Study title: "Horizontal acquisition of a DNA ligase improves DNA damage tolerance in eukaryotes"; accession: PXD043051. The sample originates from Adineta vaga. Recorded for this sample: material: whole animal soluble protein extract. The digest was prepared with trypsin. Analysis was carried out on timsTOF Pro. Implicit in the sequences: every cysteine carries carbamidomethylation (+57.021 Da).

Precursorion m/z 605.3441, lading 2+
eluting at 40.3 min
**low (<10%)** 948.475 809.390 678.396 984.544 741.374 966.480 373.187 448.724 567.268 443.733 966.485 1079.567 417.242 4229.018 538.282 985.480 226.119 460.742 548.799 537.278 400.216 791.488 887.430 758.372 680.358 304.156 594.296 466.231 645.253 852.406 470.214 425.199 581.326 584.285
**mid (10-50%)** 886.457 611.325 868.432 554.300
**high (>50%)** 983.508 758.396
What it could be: {"LIPQFGHLER": "99%"}
Modifications: none
Chemical formula: C56H88N16O14
Precursor mass error: +5.8 ppm
Backbone bonds with an ion: 8 of 9
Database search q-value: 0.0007
Measured neutral mass: 1208.674 Da
Peak annotations:
m/z 983.508: y8
m/z 758.396: y6
m/z 886.457: y7
m/z 611.325: y5
m/z 868.432: y7-H2O
m/z 554.300: y4
m/z 741.374: y6-NH3
m/z 966.480: y8-NH3
m/z 373.187: PQF internal
m/z 567.268: PQFGH internal
m/z 443.733: y7 2+
m/z 1079.567: y9-NH3
m/z 417.242: y3
m/z 226.119: PQ internal
m/z 548.799: y9 2+
m/z 537.278: y4-NH3
m/z 400.216: y3-NH3
m/z 304.156: y2
m/z 594.296: y5-NH3
m/z 470.214: QFGH internal